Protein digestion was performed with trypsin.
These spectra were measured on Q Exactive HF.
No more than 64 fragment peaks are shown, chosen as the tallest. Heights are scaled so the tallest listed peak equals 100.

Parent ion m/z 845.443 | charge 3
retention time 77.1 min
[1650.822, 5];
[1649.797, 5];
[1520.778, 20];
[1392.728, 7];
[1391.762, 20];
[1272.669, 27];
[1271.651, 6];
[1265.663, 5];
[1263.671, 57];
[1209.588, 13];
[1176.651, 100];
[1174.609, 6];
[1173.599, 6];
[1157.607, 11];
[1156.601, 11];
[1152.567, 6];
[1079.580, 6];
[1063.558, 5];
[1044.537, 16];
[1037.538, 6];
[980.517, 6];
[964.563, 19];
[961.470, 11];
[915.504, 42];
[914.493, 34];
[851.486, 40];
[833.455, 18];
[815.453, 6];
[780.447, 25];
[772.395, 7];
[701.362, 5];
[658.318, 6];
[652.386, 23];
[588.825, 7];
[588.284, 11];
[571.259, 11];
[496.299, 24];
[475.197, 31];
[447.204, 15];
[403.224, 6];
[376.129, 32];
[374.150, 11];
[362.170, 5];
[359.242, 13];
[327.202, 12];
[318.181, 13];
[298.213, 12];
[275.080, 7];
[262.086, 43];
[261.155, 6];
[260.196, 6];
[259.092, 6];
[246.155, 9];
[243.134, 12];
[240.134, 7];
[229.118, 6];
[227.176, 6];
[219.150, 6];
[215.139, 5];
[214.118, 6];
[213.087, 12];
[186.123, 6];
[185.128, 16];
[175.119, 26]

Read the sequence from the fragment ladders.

The precursor, m/z 845.443 with charge state 3+, has neutral mass 2533.307 Da.

y series, read from the C-terminus, starting from water plus a proton (19.018):
y1 175.119: +156.101 = R
y2 246.155: +71.036 = A
y3 359.242: +113.087 = L/I
y4 496.299: +137.057 = H
y? 652.386: +156.087 = a gap, perhaps R, or G + V
y? 780.447: +128.061 = Q
y? 851.486: +71.039 = A
y? 964.563: +113.077 = L/I
y? 1079.580: +115.017 = D
y? 1176.651: +97.071 = P
y? 1263.671: +87.020 = S
y? 1520.778: +257.107 = a gap, perhaps A + W, or E + Q
The last y ion falls 1013.54 short of MH+, which corresponds to a gap, left open

Starting from a proton (1.007), the b series reads from the N-terminus:
b2 262.086: +261.079 = a gap, perhaps C(+57.02) + T, or M(+15.99) + N
b3 376.129: +114.043 = N
b4 475.197: +99.068 = V
b5 588.284: +113.087 = L/I
b6 701.362: +113.078 = L/I
b7 772.395: +71.033 = A

Given the precursor mass, the b ion at 772.395 and the y ion at 1520.778 break bonds that are 242.15 apart: a gap, perhaps K + N

The steps fix (261.079 Da)NVLLA(242.15 Da)(257.107 Da)SPDLAQ(156.087 Da)HLAR, where a mass stands for residues that they leave open. L stands for leucine or isoleucine, which have the same mass.

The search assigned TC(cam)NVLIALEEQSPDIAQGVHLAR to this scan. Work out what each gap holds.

TC(cam) accounts for the 261.079 gap (calc. 261.078).
LE accounts for the 242.15 gap (calc. 242.127).
EQ accounts for the 257.107 gap (calc. 257.101).
GV accounts for the 156.087 gap (calc. 156.090).
Peptide mass: 2533.296 Da (calculated).

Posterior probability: 99%
Peak annotations: 1176.651 y11, 1263.671 y12, 262.086 b2, 851.486 y8, 376.129 b3, 475.197 b4, 175.119 y1, 780.447 y7, 496.299 y4, 652.386 y6, 1520.778 y14, 1391.762 y13, 964.563 y9, 185.128 int. IA, 447.204 a4, 359.242 y3, 318.181 y6-17^2, 243.134 int. LE, 298.213 int. LIA, 327.202 int. NVL, 213.087 int. PD, 588.284 b5, 571.259 b5-17, 374.150 int. C(cam)NV, 246.155 y2, 588.825 y11^2, 275.080 int. C(cam)N, 772.395 b7, 1271.651 b11, 186.123 int. NV-28, 214.118 int. NV, 227.176 int. LI, 259.092 int. EE, 229.118 int. DI, 1079.580 y10, 215.139 int. LE-28, 1649.797 y15, 701.362 b6